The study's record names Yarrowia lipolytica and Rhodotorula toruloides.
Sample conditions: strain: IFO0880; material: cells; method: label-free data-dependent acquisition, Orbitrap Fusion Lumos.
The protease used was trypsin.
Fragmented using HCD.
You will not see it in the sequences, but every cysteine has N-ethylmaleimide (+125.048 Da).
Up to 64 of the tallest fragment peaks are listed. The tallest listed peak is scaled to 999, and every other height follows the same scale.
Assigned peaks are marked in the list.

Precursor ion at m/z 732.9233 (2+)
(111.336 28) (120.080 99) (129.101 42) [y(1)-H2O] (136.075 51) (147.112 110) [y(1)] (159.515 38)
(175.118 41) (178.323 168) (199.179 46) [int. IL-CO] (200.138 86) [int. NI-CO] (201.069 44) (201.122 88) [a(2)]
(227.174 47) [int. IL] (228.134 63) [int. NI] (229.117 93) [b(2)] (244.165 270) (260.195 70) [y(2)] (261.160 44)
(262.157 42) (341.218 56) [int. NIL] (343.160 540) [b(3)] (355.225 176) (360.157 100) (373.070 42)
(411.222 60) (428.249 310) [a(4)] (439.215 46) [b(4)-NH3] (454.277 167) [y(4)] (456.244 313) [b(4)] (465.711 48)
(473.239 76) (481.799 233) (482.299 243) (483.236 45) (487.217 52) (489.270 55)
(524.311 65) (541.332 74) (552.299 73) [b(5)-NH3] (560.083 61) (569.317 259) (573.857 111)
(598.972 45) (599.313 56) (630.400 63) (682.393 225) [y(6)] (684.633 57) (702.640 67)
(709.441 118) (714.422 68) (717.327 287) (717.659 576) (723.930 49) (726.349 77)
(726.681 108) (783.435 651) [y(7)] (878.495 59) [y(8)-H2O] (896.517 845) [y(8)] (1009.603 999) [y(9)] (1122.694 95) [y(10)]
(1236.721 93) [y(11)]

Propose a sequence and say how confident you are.
LDNILLTLDGHIK (near certain)